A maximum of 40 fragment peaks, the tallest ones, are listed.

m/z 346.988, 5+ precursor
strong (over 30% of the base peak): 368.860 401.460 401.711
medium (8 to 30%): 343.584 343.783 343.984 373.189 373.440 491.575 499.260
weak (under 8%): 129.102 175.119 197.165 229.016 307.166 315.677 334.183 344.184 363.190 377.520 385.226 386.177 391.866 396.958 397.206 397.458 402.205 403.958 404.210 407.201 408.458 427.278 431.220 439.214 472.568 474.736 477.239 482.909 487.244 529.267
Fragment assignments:
175.12,y1+
307.17,y5-NH3++
315.68,y5++
343.58,parent-NH3^5
343.78,parent-NH3^5 iso1
343.98,parent-NH3^5 iso2
344.18,parent-NH3^5 iso3
368.86,y10+++
385.23,y3-NH3+
386.18,internal GGRD
407.20,y11+++
431.22,y8++
499.26,b10-NH3++
Candidates:
* KLGGRDSRSGSPMARR	0.90
Modified residues: none | Formula: C68H123N29O22S | Calculated monoisotopic mass: 1729.9118 Da | Explained intensity: 38% | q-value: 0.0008 | From protein: Myelin basic protein (MBP, P02686) | Taxon: Homo sapiens | Measured neutral mass: 1729.904 Da | Residues the ladder does not order: K1-R5, S7-R8, S9-S11, P12-R15

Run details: Sample species: Homo sapiens. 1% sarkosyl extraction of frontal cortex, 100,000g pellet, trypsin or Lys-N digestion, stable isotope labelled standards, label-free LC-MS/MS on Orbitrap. Sample details: material: frontal cortex; clinical group: Alzheimer's disease. Proteolysis: Lys-N. The mass spectrometer used was Orbitrap Eclipse, with HCD as the fragmentation method.